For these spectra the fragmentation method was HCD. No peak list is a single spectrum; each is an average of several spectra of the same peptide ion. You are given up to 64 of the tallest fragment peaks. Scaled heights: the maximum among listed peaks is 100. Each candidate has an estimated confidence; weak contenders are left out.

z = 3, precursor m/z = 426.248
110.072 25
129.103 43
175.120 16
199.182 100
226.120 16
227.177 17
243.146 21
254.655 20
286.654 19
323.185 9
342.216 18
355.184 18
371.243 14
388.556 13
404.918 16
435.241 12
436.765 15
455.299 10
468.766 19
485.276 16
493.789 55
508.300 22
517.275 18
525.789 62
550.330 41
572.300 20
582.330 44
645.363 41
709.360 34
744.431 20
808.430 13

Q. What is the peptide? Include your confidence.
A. LLNKVHHLM[+15.9949]R
Estimated confidence: secure, 99%

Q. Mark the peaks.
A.
175.120 y1
435.241 y3
572.300 y4
286.654 y4++
709.360 y5
355.184 y5++
808.430 y6
468.766 y7++
525.789 y8++
582.330 y9++
388.556 y9+++
227.177 b2
371.243 y3-CH4SO
508.300 y4-CH4SO
254.655 y4-CH4SO++
645.363 y5-CH4SO
323.185 y5-CH4SO++
744.431 y6-CH4SO
436.765 y7-CH4SO++
493.789 y8-CH4SO++
517.275 y8-NH3++
550.330 y9-CH4SO++
199.182 a2
404.918 precursor-CH4SO+++
243.146 internal-NK
342.216 internal-NKV
455.299 internal-LNKV
110.072 immonium H